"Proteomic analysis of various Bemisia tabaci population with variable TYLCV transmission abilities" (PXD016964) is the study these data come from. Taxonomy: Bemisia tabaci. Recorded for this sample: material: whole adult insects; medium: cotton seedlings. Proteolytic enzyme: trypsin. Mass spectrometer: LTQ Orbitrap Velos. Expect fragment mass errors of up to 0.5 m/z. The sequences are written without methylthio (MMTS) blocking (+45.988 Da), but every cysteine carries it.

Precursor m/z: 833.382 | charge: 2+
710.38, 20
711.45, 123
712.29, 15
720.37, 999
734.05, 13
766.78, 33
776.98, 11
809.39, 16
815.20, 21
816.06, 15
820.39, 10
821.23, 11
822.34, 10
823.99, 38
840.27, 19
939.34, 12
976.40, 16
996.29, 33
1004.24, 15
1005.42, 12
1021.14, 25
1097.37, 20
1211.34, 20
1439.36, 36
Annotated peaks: 996.29 y10, 1097.37 y11, 1211.34 y12, 720.37 y14^2, 711.45 y14-18^2, 710.38 b7-17, 809.39 b8-17
Plausible peptides:
#1 LLPMNTGVEGGETACK: confident
Calculated mass: 1664.7572 Da | Share of listed intensity explained: 80% | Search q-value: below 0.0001 | Protein: Ornithine aminotransferase (BEMITA_LOCUS4368, A0A9P0A677) | Position in protein: 140-155 | Protein's organism: Bemisia tabaci | Neutral mass: 1664.749 Da